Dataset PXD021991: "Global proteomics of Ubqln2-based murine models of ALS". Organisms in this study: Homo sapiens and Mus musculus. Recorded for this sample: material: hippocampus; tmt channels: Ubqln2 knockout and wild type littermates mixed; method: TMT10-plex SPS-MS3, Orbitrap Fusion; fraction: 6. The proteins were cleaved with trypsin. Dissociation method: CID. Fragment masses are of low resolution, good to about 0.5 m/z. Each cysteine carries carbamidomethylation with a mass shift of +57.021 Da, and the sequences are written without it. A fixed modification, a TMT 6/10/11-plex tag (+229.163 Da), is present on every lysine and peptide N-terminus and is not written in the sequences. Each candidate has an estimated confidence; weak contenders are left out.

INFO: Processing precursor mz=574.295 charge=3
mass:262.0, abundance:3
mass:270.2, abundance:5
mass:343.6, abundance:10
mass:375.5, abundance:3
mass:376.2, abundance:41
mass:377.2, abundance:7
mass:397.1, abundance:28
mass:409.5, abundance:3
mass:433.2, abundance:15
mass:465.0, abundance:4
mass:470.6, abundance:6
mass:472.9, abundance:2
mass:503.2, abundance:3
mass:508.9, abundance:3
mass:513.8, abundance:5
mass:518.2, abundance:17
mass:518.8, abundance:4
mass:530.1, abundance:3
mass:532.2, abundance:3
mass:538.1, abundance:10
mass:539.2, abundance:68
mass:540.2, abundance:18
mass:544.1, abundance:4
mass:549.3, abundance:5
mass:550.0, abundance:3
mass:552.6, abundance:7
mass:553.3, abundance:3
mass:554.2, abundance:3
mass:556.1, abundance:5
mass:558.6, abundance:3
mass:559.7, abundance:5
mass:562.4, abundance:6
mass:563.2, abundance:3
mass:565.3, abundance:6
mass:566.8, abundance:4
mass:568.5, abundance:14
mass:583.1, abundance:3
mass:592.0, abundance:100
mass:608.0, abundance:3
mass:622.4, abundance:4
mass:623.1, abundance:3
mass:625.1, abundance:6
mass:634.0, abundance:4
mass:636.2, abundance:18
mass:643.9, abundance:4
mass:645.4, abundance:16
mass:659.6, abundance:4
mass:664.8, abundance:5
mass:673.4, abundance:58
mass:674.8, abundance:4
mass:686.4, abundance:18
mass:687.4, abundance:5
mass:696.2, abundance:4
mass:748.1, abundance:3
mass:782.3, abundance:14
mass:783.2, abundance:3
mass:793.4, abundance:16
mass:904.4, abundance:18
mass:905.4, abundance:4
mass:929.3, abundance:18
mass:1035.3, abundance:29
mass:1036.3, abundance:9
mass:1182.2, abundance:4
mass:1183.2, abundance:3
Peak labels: 270.2 = y2^2+, 343.6 = y3^2+, 376.2 = y1, 377.2 = y1 iso1, 518.2 = b7^2+, 539.2 = y2, 540.2 = y2 iso1, 559.7 = y7^2+, 568.5 = prec-H2O^3+, 592.0 = b8^2+, 673.4 = b9^2+, 686.4 = y3, 687.4 = y3 iso1, 904.4 = b6, 905.4 = b6 iso1, 1035.3 = b7, 1036.3 = b7 iso1
Putative IDs:
- LMEEGDMFYK, probability 99%
PTMs: only the fixed ones; Explained intensity: 60%; Order not shown by the fragments: L1-E3, E4-D6